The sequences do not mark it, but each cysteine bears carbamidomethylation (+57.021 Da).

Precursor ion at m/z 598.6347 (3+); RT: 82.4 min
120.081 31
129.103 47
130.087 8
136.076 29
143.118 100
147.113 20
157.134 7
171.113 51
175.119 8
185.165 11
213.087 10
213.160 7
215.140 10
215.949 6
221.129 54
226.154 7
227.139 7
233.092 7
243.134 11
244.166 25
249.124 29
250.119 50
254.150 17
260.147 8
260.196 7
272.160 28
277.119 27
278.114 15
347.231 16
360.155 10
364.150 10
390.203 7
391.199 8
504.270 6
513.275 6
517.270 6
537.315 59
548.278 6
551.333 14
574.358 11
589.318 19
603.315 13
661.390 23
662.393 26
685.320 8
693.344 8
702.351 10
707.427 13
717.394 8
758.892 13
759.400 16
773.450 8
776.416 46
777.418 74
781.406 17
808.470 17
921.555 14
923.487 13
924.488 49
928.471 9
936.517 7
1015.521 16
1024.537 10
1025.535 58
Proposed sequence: NYIEMKPHPWFFGK (90%)
Mods: none
Formula: C88H120N20O19S
Explained intensity: 22%
Backbone bonds with an ion: 5 of 13
Source protein: Growth factor receptor-bound protein 2 (Grb2, Q60631)
Residues whose order the peaks leave open: N1-Y2, E4-K6, P7-H8, P9-G13
Fragment annotation:
147.113: y1
781.406: y6
1015.521: y8
702.351: y11(2+)
758.892: y12(2+)
278.114: b2
391.199: b3
129.103: y1-18
130.087: y1-17
693.344: y11-18(2+)
250.119: a2
120.081: imm F
136.076: imm Y
759.400: y12(2+) M+1
Another precursor seems to contribute: GITFDSGGISIK, charge 2, m/z 597.82; its peaks: b2 171.113, y2 260.196, b3 272.160, y3 347.231, y6 574.358, y7 661.390, y8 776.416, y9 923.487, y10 1024.537

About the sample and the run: Sampled organism(s): Mus musculus. Protease used: trypsin. Fragmentation by HCD; spectra measured on Q Exactive HF-X.